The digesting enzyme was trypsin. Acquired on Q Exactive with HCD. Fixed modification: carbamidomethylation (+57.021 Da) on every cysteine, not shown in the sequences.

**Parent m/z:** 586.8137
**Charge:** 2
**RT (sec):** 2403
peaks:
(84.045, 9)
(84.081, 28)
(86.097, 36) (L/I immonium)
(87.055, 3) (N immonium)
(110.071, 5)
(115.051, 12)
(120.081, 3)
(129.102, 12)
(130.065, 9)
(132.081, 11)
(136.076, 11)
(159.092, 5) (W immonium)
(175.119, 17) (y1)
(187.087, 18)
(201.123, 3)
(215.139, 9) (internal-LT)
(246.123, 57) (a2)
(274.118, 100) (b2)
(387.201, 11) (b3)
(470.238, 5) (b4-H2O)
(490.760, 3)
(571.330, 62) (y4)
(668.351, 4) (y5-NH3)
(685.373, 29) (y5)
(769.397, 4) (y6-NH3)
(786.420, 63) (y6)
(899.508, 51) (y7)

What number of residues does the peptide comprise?
Residue count: 9.

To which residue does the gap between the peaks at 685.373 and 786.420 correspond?
The match is threonine (T): gap 101.047, residue mass 101.048.

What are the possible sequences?
SWLTNPGK[+114.0429]R 99%